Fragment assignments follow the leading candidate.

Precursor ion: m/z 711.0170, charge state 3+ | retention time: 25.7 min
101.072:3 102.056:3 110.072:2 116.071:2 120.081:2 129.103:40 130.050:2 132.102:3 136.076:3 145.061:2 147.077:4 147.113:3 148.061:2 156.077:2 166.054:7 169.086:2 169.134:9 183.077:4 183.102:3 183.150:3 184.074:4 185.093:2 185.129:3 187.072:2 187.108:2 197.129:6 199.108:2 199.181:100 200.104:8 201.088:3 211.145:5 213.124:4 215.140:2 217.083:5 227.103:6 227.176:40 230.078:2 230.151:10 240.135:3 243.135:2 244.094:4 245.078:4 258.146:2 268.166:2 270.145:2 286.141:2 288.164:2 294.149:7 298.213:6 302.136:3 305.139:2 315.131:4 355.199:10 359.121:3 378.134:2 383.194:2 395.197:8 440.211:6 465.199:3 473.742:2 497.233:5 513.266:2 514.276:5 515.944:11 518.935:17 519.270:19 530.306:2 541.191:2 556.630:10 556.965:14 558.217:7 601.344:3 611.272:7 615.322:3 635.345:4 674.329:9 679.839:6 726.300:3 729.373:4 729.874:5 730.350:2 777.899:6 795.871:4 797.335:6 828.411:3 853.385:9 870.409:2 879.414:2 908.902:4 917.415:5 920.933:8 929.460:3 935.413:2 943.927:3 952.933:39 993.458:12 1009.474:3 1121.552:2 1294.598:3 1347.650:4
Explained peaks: 166.05 is y1 +M(+15.99), 294.15 is y2 +K, 395.20 is y3 +T, 611.27 is y5 +SE, 726.30 is y6 +D, 797.34 is y7 +A, 993.46 is y9 +PV, 497.23 is y9++, 1121.55 is y10 +K, 1347.65 is y12 +PE, 674.33 is y12++, 795.87 is y14++ +NE, 853.39 is y15++ +D, 917.42 is y16++ +Q, 952.93 is y17++ +A, 1009.47 is y18++ +I, 227.18 is b2 +LI, 298.21 is b3 +A, 230.15 is y2-CH4SO, 929.46 is y9-CH4SO, 908.90 is y16-NH3++, 920.93 is y17-CH4SO++, 943.93 is y17-H2O++, 199.18 is a2, 169.13 is int. PV-CO, 185.13 is int. IA, 187.07 is int. AD, 197.13 is int. PV, 199.11 is int. EP-CO, 200.10 is int. AQ, 217.08 is int. SE, 227.10 is int. EP, 230.08 is int. DN, 240.14 is int. EK-H2O, 244.09 is int. QD, 258.15 is int. EK, 268.17 is int. PVA, 286.14 is int. VAD, 315.13 is int. AQD, 355.20 is int. PEK, 359.12 is int. DNE, 383.19 is int. PVAD, 101.07 is immonium Q, 102.06 is immonium E
Candidate sequences: {"LIAQDNEPEKPVADSETKM(+15.99)": "99%"}
Mods: oxidation on M19
Formula: C89H147N23O35S
Calculated monoisotopic mass: 2130.0151 Da
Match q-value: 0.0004
Source protein: Excitatory amino acid transporter 1 (Slc1a3, P56564)
Taxon: Mus musculus
Observed mass: 2130.029 Da
Order not shown by the fragments: N6-E7, P8-E9, P11-V12, S15-E16

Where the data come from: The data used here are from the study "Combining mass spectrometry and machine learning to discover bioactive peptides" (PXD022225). Origin (species): Mus musculus. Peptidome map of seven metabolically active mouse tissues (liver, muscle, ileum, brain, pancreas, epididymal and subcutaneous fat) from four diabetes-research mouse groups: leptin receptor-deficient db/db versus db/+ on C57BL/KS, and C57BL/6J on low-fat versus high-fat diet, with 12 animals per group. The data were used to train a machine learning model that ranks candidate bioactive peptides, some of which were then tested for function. Sample details: material: brain; strain: C57BL/KS; genotype: Lepr db/+; health: lean control; time: age 15 weeks. The samples were not digested with a protease. MS/MS fragmentation: HCD.